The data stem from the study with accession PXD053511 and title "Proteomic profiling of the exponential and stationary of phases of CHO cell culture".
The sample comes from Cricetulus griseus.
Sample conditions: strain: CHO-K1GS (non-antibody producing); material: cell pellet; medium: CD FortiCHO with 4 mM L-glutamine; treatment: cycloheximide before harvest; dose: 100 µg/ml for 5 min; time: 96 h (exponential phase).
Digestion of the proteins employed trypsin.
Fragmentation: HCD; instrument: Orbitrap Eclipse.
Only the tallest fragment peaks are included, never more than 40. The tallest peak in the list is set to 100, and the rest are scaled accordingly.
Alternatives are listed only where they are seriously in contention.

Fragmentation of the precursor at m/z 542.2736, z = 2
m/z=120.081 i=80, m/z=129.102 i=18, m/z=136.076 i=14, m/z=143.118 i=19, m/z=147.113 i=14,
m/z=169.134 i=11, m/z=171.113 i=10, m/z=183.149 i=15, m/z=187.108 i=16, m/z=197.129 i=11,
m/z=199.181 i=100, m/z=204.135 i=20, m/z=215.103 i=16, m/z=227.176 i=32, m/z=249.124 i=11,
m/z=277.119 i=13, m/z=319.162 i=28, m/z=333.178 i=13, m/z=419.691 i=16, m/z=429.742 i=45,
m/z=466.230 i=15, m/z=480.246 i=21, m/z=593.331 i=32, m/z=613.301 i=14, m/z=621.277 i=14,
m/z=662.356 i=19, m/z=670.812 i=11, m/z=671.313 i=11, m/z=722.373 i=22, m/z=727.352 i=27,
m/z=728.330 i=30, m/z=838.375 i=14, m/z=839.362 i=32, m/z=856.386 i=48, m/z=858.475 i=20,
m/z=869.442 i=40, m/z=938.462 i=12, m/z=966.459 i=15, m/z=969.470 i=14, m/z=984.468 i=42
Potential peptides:
* VS(+27.99)FELFADK (90%)
Modifications: formylation on S2; Elemental formula: C51H74N10O16; Calculated mass: 1082.5284 Da; Matched intensity: 35%; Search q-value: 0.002; Stretches of unproven order: A7-D8
Peak assignments:
F immonium: 120.081
y1-H2O: 129.102
y1: 147.113
a2: 187.108
b2: 215.103
y3: 333.178
y4: 480.246
y5: 593.331
y6: 722.373
y7: 869.442
y8-H2O: 966.459
y8: 984.468